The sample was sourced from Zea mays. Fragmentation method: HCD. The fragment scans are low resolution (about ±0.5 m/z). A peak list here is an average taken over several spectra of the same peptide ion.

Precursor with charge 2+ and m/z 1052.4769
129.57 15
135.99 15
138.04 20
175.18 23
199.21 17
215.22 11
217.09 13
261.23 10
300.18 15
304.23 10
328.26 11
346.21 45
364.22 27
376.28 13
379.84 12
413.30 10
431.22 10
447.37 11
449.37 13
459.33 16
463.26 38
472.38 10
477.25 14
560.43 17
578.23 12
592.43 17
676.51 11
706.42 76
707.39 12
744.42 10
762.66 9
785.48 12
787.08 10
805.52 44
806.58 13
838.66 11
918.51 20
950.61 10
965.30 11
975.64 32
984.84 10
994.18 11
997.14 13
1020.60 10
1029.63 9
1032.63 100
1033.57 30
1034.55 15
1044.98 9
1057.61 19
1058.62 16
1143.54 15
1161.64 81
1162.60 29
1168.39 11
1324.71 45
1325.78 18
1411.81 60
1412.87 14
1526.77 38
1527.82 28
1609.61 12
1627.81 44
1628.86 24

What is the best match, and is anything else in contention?
ESFLTDSYEGGLVNESSNR
Probability: 99%

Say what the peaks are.
175.18 = y1+, 199.21 = b2-H2O+, 217.09 = b2+, 346.21 = b3-H2O+, 364.22 = b3+, 376.28 = y3+, 449.37 = a4+, 459.33 = b4-H2O+, 463.26 = y4+, 477.25 = b4+, 560.43 = b5-H2O+, 578.23 = b5+, 592.43 = y5+, 706.42 = y6+, 707.39 = y6+ isotope, 805.52 = y7+, 806.58 = y7+ isotope, 918.51 = y8+, 975.64 = y9+, 1032.63 = y10+, 1033.57 = y10+ isotope, 1161.64 = y11+, 1162.60 = y11+ isotope, 1324.71 = y12+, 1325.78 = y12+ isotope, 1411.81 = y13+, 1412.87 = y13+ isotope, 1526.77 = y14+, 1527.82 = y14+ isotope, 1627.81 = y15+, 1628.86 = y15+ isotope

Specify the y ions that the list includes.
y1, y3, y4, y5, y6, y7, y8, y9, y10, y11, y12, y13, y14 and y15.